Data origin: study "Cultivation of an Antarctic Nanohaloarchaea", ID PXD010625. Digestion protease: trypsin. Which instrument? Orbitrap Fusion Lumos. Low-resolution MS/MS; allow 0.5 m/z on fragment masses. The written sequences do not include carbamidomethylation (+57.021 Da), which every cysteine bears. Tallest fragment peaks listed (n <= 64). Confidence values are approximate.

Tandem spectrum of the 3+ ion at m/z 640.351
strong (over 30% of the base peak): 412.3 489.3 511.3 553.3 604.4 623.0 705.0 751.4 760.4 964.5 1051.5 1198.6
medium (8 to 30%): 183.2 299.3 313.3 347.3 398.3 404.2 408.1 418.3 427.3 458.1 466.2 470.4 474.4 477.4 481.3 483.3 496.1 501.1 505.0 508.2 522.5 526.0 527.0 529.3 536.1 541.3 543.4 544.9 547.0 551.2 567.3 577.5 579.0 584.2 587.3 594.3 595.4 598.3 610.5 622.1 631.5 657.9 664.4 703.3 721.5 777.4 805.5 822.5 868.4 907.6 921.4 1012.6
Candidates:
1) VGAIAVPIFSGFGVDAAATR, firm
Mods: none | Chemical formula: C88H139N23O25 | Share of listed intensity explained: 50% | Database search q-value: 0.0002
Peak labels:
y3: 347.3
y4: 418.3
y5: 489.3
y6: 604.4
y7: 703.3
y8: 760.4
y9: 907.6
y10: 964.5
y11: 1051.5
y12: 1198.6
y14 2+: 705.0
b5: 412.3
b6: 511.3
b8: 721.5
b11: 1012.6
b16 2+: 751.4
b18 2+: 822.5
y6-NH3: 587.3
a4: 313.3